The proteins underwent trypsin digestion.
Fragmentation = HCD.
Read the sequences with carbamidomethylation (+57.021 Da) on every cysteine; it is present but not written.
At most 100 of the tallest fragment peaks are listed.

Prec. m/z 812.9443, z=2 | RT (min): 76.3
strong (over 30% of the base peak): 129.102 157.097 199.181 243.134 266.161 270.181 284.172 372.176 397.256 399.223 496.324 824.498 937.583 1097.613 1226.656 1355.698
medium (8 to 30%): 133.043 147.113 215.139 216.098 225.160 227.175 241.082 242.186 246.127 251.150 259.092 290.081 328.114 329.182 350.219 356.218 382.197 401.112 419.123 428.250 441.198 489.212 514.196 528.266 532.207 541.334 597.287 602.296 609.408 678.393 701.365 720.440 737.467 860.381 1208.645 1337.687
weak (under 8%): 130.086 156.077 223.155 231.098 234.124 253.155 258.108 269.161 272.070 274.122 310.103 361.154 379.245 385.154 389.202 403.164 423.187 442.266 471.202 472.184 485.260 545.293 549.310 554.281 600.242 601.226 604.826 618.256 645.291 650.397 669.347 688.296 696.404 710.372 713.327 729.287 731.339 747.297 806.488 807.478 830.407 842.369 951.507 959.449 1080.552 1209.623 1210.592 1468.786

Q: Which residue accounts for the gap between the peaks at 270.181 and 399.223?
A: The two peaks differ by 129.042; this matches glutamate (E), residue mass 129.043.

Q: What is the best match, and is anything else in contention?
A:
1) [+43.0058]-LIEECISQIVLHK (99%)

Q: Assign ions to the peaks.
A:
147.113  y1 +K
284.172  y2 +H
397.256  y3 +L
496.324  y4 +V
609.408  y5 +I
737.467  y6 +Q
824.498  y7 +S
937.583  y8 +I
1097.613  y9 +C
549.310  y9++
1226.656  y10 +E
1355.698  y11 +E
1468.786  y12 +I
157.097  b1 +[+43.0058]-L
270.181  b2 +I
399.223  b3 +E
528.266  b4 +E
688.296  b5 +C
130.086  y1-NH3
266.161  y2-H2O
379.245  y3-H2O
720.440  y6-NH3
806.488  y7-H2O
807.478  y7-NH3
1208.645  y10-H2O
1209.623  y10-NH3
604.826  y10-H2O++
1337.687  y11-H2O
669.347  y11-H2O++
129.102  a1
242.186  a2
215.139  int(IE-CO)
216.098  int(SQ)
223.155  int(LH-CO)
231.098  int(EE-CO)
241.082  int(EE-H2O)
243.134  int(IE)
246.127  int(CI-CO)
251.150  int(LH)
259.092  int(EE)
272.070  int(EC-H2O)
274.122  int(CI)
290.081  int(EC)
329.182  int(ISQ)
350.219  int(VLH)
361.154  int(CIS)
372.176  int(IEE)
385.154  int(ECI-H2O)
401.112  int(EEC-H2O)
403.164  int(ECI)
419.123  int(EEC)
428.250  int(SQIV)
442.266  int(ISQI)
489.212  int(CISQ)
532.207  int(IEEC)
133.043  C(cam) immonium

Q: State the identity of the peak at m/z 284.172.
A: m/z 284.172 represents y2, namely the last 2 residues (HK), charge 1+.

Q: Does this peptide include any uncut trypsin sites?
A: Count: 0.